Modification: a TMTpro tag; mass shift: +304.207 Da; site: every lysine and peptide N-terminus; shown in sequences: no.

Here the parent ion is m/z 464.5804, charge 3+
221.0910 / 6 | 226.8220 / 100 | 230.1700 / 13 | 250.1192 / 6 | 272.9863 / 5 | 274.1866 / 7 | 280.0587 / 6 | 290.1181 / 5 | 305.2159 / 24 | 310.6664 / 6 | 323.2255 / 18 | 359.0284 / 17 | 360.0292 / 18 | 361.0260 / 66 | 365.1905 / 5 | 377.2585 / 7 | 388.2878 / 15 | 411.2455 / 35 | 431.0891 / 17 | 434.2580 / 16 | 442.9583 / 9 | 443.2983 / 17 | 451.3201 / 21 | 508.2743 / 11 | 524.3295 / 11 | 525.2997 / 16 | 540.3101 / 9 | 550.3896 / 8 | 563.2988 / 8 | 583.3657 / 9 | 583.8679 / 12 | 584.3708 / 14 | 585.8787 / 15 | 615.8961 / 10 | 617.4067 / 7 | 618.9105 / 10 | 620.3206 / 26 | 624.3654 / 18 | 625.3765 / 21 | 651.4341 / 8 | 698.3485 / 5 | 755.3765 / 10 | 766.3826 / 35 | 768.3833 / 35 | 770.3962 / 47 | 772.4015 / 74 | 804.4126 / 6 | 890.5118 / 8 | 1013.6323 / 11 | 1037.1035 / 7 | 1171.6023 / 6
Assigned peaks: y2 = 274.19, y3 = 411.25, y4 = 524.33, y5 = 625.38, b1 = 434.26, b2 = 563.30, b3 = 620.32, tag ion = 305.22
First choice: EEGM(+15.99)TIHVR [99%]
Formula: C52[13C]7H99N15[15N]2O19S | Calculated monoisotopic mass: 1390.7199 Da | Matched intensity: 17% | Bond coverage: 7 of 8 | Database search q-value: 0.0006 | Measured neutral mass: 1390.719 Da | Stretches of unproven order: V8-R9

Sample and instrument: Digest: trypsin. The mass spectrometer used for acquisition was Orbitrap Fusion Lumos.